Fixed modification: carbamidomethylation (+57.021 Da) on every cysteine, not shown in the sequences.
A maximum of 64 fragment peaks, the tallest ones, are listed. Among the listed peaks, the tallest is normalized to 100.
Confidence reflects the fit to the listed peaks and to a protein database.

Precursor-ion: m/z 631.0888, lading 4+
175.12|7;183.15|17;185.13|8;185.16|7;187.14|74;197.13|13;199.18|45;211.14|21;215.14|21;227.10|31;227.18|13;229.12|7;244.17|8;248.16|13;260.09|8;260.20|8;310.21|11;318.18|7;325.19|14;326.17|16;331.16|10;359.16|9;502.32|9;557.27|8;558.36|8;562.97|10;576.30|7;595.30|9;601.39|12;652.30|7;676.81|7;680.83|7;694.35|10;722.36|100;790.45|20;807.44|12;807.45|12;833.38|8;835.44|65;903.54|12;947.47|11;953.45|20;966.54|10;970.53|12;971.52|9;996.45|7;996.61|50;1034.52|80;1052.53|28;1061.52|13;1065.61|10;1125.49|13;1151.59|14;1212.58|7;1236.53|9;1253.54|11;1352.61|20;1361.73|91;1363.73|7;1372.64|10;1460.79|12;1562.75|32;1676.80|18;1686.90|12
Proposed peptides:
1. GHRIEEIPEVPLVVDDKVEGYK [probable]
PTMs: none
Bonds covered: 8 of 21
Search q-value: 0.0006
Organism: Danio rerio
Residues the ladder does not order: G1-E6, P8-E9, P11-L12, D15-K17, V18-K22
Ion assignments:
595.30 y5
953.45 y8 +DDK
1052.53 y9 +V
1151.59 y10 +V
576.30 y10 2+
1361.73 y12 +PL
1460.79 y13 +V
1686.90 y15 +PE
562.97 y15 3+
722.36 b6
835.44 b7 +I
1061.52 b9 +PE
1034.52 y9-H2O
807.45 a7
310.21 internal-VPL
326.17 internal-PEV
359.16 internal-DDK

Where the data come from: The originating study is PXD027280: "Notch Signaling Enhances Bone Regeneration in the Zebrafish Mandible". Organism of origin: Danio rerio. Sample conditions: material: regenerating mandible tissue. Digestion: trypsin. Instrument used: Q Exactive HF. The peak lists were processed by MaxQuant, which moves fragments of known charge to their 1+ m/z.